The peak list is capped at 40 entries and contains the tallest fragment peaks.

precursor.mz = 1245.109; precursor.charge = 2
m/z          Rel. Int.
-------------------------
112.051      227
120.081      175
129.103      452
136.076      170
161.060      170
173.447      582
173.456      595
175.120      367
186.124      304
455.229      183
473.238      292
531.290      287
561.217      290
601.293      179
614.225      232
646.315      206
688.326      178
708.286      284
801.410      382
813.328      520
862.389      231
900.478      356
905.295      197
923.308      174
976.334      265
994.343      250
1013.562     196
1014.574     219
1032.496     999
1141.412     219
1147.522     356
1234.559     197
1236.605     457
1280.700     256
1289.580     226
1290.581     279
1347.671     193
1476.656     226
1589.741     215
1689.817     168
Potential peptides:
1. ASGKEQSIVIQNSN(deam)GLSEDEINR, probability 99%
Modifications: deamidation on N14; Elemental formula: C101H169N31O42; Monoisotopic mass: 2488.2041 Da; Intensity explained: 50%; Backbone bonds with an ion: 13 of 22; Measured neutral mass: 2488.203 Da; Order taken from the database: A1-E5, Q11-N12, G15-L16, S17-E18, E20-N22
Fragment ions: 175.120 y1 | 186.124 int(GK) | 455.229 b5-18 | 473.238 b5 | 531.290 y4 | 601.293 b6 | 646.315 y5 | 688.326 b7 | 801.410 b8 | 862.389 y7 | 900.478 b9 | 1013.562 b10 | 1014.574 b10 M+1 | 1032.496 y9 | 1147.522 y10 | 1234.559 y11 | 1236.605 precursor-17^2 | 1476.656 y13 | 1589.741 y14

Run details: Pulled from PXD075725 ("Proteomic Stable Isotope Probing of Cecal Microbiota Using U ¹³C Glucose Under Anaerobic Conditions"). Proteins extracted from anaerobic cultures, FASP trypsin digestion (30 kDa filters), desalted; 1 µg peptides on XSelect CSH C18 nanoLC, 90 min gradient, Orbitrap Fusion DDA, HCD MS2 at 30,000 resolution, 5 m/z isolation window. Sample details: organism: mouse cecal microbiota; treatment: 100% U-13C glucose labelling; medium: deoxygenated M9 medium with 0.3 g/L sodium thioglycolate; setting: anaerobic incubation. The digest was prepared with trypsin. Instrument: Orbitrap Fusion Lumos, HCD.